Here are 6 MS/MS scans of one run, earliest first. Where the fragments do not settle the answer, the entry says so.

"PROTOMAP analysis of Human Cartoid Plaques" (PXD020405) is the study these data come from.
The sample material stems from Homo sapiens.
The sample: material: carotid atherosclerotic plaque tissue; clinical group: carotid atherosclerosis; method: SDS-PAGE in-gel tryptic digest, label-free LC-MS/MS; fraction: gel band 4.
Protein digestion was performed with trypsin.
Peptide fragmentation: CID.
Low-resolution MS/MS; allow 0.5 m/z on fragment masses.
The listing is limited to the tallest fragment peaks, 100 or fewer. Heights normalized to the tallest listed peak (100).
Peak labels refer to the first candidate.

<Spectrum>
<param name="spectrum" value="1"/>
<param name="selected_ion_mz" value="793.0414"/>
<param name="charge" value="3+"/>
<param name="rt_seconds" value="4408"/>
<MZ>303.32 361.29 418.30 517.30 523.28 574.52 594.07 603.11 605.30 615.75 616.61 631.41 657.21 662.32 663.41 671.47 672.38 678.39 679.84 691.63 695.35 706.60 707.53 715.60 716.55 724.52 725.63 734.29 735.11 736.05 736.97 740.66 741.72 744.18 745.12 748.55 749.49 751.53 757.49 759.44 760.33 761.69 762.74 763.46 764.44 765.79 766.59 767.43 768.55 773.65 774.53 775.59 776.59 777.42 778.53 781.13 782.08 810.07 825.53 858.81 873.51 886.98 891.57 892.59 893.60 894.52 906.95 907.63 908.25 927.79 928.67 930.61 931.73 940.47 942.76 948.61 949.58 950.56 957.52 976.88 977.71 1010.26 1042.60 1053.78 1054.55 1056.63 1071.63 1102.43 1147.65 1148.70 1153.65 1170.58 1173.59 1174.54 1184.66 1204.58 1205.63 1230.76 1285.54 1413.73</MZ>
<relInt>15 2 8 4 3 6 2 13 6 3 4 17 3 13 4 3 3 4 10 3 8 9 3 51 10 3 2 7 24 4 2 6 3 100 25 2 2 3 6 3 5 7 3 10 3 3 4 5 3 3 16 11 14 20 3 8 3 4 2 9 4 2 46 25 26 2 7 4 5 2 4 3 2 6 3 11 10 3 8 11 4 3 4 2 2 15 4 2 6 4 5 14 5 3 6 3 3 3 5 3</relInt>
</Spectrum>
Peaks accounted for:
303.32 → y5++
361.29 → y3
603.11 → y12++
605.30 → y5
662.32 → y6
663.41 → y6 isotope
715.60 → y14++
744.18 → y15++
763.46 → y7
764.44 → y7 isotope
774.53 → b9-H2O
858.81 → b19++
873.51 → b10-H2O
891.57 → b10
930.61 → b11-H2O
931.73 → b11-H2O isotope
948.61 → b11
976.88 → y20++
1147.65 → y11
1148.70 → y11 isotope
1204.58 → y12
1230.76 → b14
Top candidate: TGPP(ox)GPP(ox)GVVGPQGPTGETGPM(ox)GER
P(correct): 0.45
Other contenders: TGPP(ox)GPP(ox)GVVGPQGPTGETGP(ox)MGER (0.20)

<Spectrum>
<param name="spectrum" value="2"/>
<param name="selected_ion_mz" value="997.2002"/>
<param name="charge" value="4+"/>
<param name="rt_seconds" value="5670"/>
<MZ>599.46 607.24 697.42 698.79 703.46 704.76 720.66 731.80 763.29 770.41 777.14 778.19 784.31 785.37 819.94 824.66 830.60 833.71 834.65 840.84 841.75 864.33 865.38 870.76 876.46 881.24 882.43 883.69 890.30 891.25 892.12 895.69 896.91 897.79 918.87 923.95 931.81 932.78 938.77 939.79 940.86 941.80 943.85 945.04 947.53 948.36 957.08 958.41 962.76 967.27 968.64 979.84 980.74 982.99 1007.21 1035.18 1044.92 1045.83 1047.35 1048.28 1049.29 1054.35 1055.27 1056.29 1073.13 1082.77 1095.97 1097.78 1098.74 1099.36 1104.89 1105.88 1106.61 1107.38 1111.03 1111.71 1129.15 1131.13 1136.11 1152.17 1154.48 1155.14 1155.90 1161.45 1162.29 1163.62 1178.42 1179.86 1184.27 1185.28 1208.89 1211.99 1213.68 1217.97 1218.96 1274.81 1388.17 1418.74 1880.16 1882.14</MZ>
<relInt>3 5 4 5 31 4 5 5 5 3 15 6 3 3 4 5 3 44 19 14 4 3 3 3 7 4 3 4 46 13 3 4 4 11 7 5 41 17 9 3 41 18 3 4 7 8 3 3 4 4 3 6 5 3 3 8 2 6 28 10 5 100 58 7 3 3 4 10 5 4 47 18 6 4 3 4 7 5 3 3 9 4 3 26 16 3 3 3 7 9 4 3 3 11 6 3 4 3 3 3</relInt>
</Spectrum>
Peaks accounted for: -
Top candidate: unknown

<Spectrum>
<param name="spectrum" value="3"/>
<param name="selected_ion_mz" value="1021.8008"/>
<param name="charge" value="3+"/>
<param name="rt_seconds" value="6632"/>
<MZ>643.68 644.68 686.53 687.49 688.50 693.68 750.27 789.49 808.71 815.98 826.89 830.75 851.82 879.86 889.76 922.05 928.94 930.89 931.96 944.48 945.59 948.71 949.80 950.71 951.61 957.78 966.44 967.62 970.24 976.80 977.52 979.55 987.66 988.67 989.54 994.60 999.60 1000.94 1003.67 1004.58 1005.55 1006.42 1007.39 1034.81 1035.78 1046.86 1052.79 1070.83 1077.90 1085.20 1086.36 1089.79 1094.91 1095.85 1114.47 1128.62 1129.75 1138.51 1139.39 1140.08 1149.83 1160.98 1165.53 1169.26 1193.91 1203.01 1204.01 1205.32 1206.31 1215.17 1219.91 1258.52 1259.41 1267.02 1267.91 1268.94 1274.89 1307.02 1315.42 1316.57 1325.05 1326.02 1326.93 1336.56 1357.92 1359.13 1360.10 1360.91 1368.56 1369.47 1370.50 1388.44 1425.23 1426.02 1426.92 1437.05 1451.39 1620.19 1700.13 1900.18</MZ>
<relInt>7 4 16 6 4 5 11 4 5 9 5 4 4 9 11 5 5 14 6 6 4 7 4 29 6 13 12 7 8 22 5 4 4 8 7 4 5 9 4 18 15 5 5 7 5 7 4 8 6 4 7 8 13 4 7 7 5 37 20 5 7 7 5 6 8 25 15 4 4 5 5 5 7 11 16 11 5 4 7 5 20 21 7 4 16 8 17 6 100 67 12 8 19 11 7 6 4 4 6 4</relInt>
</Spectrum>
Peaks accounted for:
750.27 → y13++
789.49 → b7
879.86 → y15++
889.76 → b16++
930.89 → y16++
957.78 → b17++ or y17-NH3++
966.44 → y17++
1094.91 → y19++
1114.47 → b20++
1138.51 → y20++
1203.01 → y21++
1267.02 → y22++
1325.05 → y23++
1368.56 → y24++
Top candidate: TNISDEESEQATEMLVHNAQN(deam)LM(ox)QSVK
P(correct): 0.55
Other contenders: TNISDEESEQATEMLVHN(deam)AQNLM(ox)QSVK (0.20); TNISDEESEQATEMLVHNAQNLM(ox)Q(deam)SVK (0.15)
Source protein: Vinculin (VCL, P18206) | Position in protein: 1077-1103 | Protein's organism: Homo sapiens

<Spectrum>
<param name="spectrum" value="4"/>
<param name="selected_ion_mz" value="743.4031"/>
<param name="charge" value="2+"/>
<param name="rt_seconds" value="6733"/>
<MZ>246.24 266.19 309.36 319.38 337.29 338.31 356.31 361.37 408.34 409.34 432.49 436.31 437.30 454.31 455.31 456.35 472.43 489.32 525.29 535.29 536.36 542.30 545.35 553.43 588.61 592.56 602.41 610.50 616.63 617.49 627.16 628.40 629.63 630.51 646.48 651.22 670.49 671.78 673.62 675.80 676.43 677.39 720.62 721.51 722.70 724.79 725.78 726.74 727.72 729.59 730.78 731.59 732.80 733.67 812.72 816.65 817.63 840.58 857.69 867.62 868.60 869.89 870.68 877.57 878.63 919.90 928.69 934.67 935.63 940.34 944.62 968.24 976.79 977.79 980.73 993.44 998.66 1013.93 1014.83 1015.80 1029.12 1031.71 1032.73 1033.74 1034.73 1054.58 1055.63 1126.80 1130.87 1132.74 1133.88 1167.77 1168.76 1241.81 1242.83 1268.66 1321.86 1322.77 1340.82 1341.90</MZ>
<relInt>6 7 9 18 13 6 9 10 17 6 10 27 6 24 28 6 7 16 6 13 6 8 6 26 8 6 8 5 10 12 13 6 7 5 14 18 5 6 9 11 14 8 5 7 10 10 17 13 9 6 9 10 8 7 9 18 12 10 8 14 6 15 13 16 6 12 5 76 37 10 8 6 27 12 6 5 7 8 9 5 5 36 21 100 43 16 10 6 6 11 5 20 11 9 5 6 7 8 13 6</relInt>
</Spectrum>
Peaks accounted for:
319.38 → y3
356.31 → b3
432.49 → y4
455.31 → b4
456.35 → b4 isotope
525.29 → b5-NH3
542.30 → b5
646.48 → y6
670.49 → b6
816.65 → y8
817.63 → y8 isotope
840.58 → b8
944.62 → y9
1031.71 → y10
1032.73 → y10 isotope
1054.58 → b10
1055.63 → b10 isotope
1130.87 → y11
1167.77 → b11
1168.76 → b11 isotope
1241.81 → y12-NH3
1242.83 → y12-NH3 isotope
1268.66 → b12
1321.86 → b13-H2O
1322.77 → b13-NH3
Top candidate: (fo)-AQQVSQGLDVLTAK
P(correct): 0.80
Other contenders: none close

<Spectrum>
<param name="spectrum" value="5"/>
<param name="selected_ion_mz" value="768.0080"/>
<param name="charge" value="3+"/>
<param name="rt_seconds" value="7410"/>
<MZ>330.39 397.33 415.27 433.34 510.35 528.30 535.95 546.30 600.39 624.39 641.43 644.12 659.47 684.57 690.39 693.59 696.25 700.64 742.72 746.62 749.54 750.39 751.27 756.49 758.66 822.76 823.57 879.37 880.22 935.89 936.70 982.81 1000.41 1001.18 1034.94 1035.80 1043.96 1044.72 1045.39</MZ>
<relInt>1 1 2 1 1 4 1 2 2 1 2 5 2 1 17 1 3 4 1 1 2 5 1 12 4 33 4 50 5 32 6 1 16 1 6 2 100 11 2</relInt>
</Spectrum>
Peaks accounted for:
528.30 → b5-H2O
546.30 → b5
600.39 → y9++
641.43 → b6-H2O
644.12 → y10++
690.39 → y17-H2O+++ or y17-NH3+++
696.25 → y17+++
700.64 → y11++
822.76 → y13++
879.37 → y14++
935.89 → y15++
1000.41 → y16++
1043.96 → y17++
Top candidate: SESELIDELSEDFDRSEC(pam)K
P(correct): 0.70
Other contenders: none close

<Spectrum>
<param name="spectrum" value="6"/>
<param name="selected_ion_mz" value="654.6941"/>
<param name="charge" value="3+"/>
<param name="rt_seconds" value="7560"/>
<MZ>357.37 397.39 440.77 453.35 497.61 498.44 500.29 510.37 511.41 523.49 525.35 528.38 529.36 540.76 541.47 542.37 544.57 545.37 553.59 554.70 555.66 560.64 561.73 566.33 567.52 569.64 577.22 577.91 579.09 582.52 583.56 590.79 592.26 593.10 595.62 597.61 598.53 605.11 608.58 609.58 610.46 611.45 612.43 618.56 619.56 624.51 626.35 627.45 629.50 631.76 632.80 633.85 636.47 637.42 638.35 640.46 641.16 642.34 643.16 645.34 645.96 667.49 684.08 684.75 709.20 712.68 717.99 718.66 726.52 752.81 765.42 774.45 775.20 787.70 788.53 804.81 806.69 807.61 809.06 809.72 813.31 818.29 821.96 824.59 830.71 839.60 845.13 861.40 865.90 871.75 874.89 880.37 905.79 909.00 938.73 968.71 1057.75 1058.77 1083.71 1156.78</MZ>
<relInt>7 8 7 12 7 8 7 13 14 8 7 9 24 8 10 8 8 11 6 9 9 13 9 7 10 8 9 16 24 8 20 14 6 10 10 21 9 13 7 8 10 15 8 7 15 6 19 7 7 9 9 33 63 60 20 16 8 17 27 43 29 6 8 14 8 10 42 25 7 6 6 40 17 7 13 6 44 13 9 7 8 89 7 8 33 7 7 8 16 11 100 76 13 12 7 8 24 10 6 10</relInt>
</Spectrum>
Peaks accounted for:
510.37 → b5-H2O
528.38 → b5
529.36 → b10++
545.37 → y5
579.09 → b11++
610.46 → y11++
629.50 → b6
642.34 → y6-NH3
667.49 → y12++
717.99 → y13++
806.69 → y7
807.61 → y7 isotope
818.29 → y15++
830.71 → b15++
874.89 → y16++
880.37 → b16++
Top candidate: N(deam)VLSLTNKGEVFNELVGK
P(correct): 0.80
Other contenders: none close